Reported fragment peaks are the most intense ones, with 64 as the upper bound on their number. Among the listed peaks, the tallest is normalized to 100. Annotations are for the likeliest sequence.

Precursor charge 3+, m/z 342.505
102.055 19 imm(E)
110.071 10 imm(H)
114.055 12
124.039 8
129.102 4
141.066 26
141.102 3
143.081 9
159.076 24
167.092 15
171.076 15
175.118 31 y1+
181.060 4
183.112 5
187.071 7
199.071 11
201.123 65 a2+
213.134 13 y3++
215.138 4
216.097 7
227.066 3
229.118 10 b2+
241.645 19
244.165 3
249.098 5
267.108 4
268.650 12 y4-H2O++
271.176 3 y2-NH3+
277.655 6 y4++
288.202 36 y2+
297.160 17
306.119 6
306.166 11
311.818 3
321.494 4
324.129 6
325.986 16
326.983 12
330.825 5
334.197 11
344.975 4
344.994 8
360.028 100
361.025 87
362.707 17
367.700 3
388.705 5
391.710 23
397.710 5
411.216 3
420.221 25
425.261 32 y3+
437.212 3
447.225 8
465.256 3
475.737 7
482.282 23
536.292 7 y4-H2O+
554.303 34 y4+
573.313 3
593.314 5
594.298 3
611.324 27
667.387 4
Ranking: {"VEENEHLR": "fairly confident, 95%"}
PTMs: none
Calculated mass: 1024.4938 Da
Protein: EF-hand and coiled-coil domain-containing protein 1 (EFCC1, Q9HA90)
Taxon: Homo sapiens
Residues the ladder does not order: V1-E2, E3-N4

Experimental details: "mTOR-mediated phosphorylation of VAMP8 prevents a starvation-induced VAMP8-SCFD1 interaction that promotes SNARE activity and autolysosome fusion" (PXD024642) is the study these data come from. Sample: Homo sapiens. The proteins underwent trypsin digestion. The spectra come from LTQ Orbitrap, and fragmentation was by HCD.